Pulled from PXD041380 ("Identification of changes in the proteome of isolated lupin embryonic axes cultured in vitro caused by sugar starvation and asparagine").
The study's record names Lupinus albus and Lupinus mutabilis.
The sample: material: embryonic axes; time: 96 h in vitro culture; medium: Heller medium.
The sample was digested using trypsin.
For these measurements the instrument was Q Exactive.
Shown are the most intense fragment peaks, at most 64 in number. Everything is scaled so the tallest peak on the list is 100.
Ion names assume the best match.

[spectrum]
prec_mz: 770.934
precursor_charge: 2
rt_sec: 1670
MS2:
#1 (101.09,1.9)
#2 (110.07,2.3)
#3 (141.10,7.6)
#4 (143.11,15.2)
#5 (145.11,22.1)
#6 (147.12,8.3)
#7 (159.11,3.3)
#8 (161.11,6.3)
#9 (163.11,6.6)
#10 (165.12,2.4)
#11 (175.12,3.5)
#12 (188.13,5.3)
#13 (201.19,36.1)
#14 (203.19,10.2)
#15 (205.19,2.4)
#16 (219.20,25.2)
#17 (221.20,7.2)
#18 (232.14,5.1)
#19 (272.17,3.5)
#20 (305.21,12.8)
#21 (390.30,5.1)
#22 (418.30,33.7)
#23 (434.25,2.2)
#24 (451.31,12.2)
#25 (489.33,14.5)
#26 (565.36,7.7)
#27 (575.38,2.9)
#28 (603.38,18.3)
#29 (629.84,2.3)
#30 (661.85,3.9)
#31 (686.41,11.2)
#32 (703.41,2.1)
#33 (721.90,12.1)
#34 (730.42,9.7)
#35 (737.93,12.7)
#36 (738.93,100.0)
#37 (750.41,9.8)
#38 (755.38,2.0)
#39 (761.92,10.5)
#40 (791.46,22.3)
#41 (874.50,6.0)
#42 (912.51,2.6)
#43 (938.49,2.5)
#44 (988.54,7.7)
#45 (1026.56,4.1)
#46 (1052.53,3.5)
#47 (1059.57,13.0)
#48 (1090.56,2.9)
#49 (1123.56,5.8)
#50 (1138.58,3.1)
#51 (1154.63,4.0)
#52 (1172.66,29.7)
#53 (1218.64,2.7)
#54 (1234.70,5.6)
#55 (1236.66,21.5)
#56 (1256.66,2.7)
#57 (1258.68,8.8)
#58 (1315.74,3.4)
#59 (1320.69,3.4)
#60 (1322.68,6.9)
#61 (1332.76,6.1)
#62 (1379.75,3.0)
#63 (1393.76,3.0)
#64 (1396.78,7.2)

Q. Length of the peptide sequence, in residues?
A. A total of 8 residues.

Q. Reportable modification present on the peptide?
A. Yes, as follows: an iTRAQ 8-plex tag on the N-terminus, oxidation on M4 and an iTRAQ 8-plex tag on K8.

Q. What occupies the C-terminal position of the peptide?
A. Lysine (K)

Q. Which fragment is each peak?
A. y1 (451.31); y2 (565.36); y4 (791.46); y5 (938.49); y6 (1052.53); y7 (1123.56); b1 (418.30); b2 (489.33); b3 (603.38); b4 (750.41); y5-CH4SO (874.50); y6-CH4SO (988.54); y7-CH4SO (1059.57); b4-CH4SO (686.41); b6-CH4SO (912.51); b7-CH4SO (1026.56); a1 (390.30); a3 (575.38); precursor-CH4SO++ (738.93); precursor-H2O++ (761.92); cleaved tag (305.21)

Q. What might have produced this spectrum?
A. [iTRAQ8plex]-LANM[Oxidation]PENK[iTRAQ8plex] (prob. 0.99)

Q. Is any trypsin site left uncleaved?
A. No missed cleavages.

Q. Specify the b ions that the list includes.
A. b1, b2, b3 and b4.